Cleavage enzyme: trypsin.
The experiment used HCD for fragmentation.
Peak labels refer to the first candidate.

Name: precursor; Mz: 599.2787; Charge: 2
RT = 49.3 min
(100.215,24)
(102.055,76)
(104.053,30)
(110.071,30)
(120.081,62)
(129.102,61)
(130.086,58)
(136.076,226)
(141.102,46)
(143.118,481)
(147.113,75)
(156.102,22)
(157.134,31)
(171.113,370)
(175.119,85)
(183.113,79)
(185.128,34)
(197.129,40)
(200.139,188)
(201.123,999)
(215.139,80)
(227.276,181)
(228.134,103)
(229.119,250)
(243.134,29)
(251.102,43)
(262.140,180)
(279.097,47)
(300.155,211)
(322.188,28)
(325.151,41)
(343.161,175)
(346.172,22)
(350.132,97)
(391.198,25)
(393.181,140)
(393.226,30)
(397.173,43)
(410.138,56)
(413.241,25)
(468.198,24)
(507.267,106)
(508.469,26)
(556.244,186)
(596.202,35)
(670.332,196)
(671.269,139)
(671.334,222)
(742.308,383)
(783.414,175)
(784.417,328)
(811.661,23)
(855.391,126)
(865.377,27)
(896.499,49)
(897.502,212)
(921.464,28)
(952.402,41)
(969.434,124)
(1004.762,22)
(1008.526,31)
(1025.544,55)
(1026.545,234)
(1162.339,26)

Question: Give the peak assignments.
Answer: 147.113 [y1] | 262.140 [y2] | 393.181 [y3] | 556.244 [y4] | 671.269 [y5] | 742.308 [y6] | 855.391 [y7] | 969.434 [y8] | 229.119 [b2] | 343.161 [b3] | 129.102 [y1-H2O] | 130.086 [y1-NH3] | 952.402 [y8-NH3] | 325.151 [b3-H2O] | 201.123 [a2] | 157.134 [int(IA-CO)] | 185.128 [int(IA)] | 200.139 [int(LN-CO)] | 228.134 [int(LN)] | 251.102 [int(DY-CO)] | 279.097 [int(DY)] | 300.155 [int(IAD)] | 350.132 [int(ADY)] | 410.138 [int(DYM)] | 104.053 [imm. M] | 136.076 [imm. Y]

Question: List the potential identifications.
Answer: DLNIADYMDK (confidence 0.99)

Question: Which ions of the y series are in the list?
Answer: y1, y2, y3, y4, y5, y6, y7 and y8.

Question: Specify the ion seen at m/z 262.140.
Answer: m/z 262.140 = y2; the last 2 residues (DK), charge 1+.

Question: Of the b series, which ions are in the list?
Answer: b2 and b3.